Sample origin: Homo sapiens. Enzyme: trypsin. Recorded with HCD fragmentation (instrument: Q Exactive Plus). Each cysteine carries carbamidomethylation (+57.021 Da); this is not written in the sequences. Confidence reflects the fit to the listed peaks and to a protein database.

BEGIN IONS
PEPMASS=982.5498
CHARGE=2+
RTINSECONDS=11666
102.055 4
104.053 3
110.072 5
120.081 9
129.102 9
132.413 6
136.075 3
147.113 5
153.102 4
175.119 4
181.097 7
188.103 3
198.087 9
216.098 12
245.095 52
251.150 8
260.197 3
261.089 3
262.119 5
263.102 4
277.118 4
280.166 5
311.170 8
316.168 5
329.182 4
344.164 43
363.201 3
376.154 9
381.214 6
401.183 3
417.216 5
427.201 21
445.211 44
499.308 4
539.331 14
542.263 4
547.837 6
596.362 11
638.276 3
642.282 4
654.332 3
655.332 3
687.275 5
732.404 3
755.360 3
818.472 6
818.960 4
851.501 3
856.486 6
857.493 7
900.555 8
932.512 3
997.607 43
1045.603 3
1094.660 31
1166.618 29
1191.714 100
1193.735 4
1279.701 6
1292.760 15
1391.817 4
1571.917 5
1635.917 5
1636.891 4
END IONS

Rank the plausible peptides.
1) NTIPM(ox)VTPPPPPVFSLLK	99%

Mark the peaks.
104.053: imm M, 120.081: imm F, 129.102: y_1-H2O, 147.113: y_1, 188.103: a_2, 198.087: b_2-H2O, 216.098: b_2, 245.095: int PM(ox), 260.197: y_2, 311.170: b_3-H2O, 329.182: b_3, 344.164: int PM(ox)V, 445.211: int PM(ox)VT, 499.308: y_9²⁺, 542.263: int PM(ox)VTP, 547.837: y_10²⁺, 596.362: y_11²⁺, 654.332: b_6-H2O, 900.555: y_8, 997.607: y_9, 1094.660: y_10, 1191.714: y_11, 1292.760: y_12, 1391.817: y_13, 1571.917: y_15-CH4SO, 1635.917: y_15